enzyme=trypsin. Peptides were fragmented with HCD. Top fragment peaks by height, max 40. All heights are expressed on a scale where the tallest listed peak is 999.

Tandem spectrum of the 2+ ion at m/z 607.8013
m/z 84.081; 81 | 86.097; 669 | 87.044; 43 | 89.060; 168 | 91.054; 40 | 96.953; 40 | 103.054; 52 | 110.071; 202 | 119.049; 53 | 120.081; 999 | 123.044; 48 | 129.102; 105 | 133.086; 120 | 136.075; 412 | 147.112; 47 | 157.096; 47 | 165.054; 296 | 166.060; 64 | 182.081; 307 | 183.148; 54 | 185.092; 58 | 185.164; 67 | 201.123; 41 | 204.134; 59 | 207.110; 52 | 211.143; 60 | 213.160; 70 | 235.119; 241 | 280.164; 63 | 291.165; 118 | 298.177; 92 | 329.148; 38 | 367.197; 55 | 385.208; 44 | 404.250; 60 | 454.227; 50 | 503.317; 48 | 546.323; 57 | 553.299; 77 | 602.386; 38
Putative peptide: SPLSSVLDSFY
Estimated probability: 99%
Modifications: none
Molecular formula: C56H83N11O19
Mass error: +1.1 ppm
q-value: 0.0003
Order not fixed by the main ion series: S1-P2, S5-S9
Labelled peaks: imm(L/I) at 86.097, imm(F) at 120.081, imm(Y) at 136.075, a2 at 157.096, y1 at 182.081, PL-CO internal at 183.148, b2 at 185.092, VL-CO internal at 185.164, LS internal at 201.123, PL internal at 211.143, VL internal at 213.160, b3-H2O at 280.164, b3 at 298.177, y2 at 329.148, b4-H2O at 367.197, b4 at 385.208, b5-H2O at 454.227, b6-H2O at 553.299